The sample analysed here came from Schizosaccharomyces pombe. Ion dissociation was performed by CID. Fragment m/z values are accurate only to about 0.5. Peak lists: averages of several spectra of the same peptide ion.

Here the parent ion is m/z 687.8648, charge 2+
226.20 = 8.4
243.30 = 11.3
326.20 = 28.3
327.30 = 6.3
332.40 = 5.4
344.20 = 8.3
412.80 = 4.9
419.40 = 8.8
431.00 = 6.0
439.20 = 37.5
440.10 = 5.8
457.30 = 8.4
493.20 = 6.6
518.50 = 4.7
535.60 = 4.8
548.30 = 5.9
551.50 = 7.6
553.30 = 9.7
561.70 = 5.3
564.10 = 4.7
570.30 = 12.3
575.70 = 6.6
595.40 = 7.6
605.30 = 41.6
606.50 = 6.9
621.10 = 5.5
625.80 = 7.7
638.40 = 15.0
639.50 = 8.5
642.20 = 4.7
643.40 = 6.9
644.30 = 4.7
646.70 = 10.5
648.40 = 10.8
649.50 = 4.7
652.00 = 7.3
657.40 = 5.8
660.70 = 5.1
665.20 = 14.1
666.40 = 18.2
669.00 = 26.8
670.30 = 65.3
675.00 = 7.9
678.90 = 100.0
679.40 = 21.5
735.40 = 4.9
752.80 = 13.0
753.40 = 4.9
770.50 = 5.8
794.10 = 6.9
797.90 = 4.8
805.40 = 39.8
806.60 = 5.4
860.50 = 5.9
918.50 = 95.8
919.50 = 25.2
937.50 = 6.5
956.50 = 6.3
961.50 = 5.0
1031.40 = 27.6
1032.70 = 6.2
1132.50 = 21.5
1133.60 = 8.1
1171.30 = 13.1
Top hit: NQTIIISGESGAGK
P(correct): 99%
Chemical formula: C57H99N17O22
Matched intensity: 59%
Bonds covered: 7 of 13
Source protein: Myosin-52 (myo52, O94477)
Residues the ladder does not order: N1-Q2, I6-S7, S10-K14
Fragment annotation: 226.20 b2-NH3, 243.30 b2, 326.20 b3-H2O, 344.20 b3, 419.40 y5, 439.20 b4-H2O, 457.30 b4, 548.30 y6, 553.30 b5-NH3, 570.30 b5, 605.30 y7, 666.40 b6-NH3, 678.90 precursor-H2O^2, 753.40 b7-NH3, 770.50 b7, 805.40 y9, 806.60 y9+i, 918.50 y10, 919.50 y10+i, 956.50 b9, 1031.40 y11, 1132.50 y12, 1133.60 y12+i